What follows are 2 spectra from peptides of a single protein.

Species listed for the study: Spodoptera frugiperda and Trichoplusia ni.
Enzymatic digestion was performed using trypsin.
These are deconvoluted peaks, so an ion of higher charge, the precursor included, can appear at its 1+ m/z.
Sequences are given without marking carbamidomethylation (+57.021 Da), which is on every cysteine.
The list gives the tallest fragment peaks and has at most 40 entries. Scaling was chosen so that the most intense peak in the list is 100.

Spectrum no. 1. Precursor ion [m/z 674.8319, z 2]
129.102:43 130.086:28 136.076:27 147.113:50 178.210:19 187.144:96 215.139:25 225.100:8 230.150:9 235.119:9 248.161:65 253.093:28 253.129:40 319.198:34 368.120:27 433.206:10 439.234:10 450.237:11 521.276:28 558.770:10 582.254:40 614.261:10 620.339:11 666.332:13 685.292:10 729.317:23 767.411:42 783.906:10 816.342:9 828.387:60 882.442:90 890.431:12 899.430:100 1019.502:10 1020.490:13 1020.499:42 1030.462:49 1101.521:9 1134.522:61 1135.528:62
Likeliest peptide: TLDHDFVAMATK, probability 99%
What each peak is: 129.102 y1-H2O, 130.086 y1-NH3, 147.113 y1, 187.144 a2, 215.139 b2, 225.100 internal-DH-CO, 230.150 y2-H2O, 248.161 y2, 253.093 internal-DH, 319.198 y3, 368.120 internal-DHD, 433.206 y4-NH3, 450.237 y4, 521.276 y5, 558.770 y10-H2O++, 582.254 b5, 620.339 y6, 729.317 b6, 767.411 y7, 828.387 b7, 882.442 y8, 899.430 b8, 1019.502 y9, 1030.462 b9, 1101.521 b10, 1134.522 y10, 1135.528 y10 13C

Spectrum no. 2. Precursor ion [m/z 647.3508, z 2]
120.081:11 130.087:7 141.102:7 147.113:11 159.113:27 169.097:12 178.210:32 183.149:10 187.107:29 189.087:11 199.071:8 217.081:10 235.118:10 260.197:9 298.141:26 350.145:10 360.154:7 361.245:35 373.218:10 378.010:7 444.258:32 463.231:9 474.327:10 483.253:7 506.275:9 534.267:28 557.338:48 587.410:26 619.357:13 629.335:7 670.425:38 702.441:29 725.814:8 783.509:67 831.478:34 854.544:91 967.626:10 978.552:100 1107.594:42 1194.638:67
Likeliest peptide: VSEFEDLLTIK, probability 99%
What each peak is: 120.081 imm. F, 130.087 y1-NH3, 147.113 y1, 159.113 a2, 169.097 b2-H2O, 187.107 b2, 189.087 internal-SE-CO, 199.071 internal-SE-H2O, 217.081 internal-SE, 260.197 y2, 298.141 b3-H2O, 361.245 y3, 474.327 y4, 587.410 y5, 702.441 y6, 831.478 y7, 978.552 y8, 1107.594 y9, 1194.638 y10

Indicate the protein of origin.
Beta-galactosidase (LOC113504558, A0A7E5WQU6, Trichoplusia ni).